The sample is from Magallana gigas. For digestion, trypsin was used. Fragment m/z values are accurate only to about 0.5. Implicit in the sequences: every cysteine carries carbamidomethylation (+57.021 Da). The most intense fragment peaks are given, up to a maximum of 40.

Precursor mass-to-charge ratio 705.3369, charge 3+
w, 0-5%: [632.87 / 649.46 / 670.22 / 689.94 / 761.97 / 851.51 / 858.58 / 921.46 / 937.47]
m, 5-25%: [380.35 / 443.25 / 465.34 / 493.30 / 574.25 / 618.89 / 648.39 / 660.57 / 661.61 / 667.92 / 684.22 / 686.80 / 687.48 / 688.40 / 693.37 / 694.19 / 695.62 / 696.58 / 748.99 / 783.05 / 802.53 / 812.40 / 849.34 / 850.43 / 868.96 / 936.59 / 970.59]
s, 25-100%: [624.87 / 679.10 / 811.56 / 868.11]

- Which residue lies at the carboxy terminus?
  The residue is arginine (R).

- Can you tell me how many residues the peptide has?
  Number of residues: 18.

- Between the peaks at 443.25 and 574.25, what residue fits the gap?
  Gap 131.00: methionine (M), residue mass 131.04.

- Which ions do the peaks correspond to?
  y3 +MHR 443.25
y4 +M 574.25
y5 +L 687.48
y6 +Y 850.43
y7 +A 921.46
y11++ 660.57
y13++ +MN 783.05
y14++ +G 811.56
y15++ +L 868.11
y16++ +H 936.59
y16+++ 624.87
y17+++ +E 667.92
b3 +LEH 380.35
b4 +L 493.30
b12++ 632.87
b17++ 970.59
y14-H2O++ 802.53
b14-H2O++ 761.97
a4 465.34
y5 13C 688.40
y6 13C 851.51

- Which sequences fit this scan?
  LEHLGMNPTAEAYLMMHR [99%]

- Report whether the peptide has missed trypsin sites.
  Count: 0.

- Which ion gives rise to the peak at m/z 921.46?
  m/z 921.46 is labelled y7, which refers to the last 7 residues (AYLMMHR), charge 1+.

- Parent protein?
  Ndr family protein (A0A8W8J417), residues 154 to 171; number of other genes with the same peptide: 1.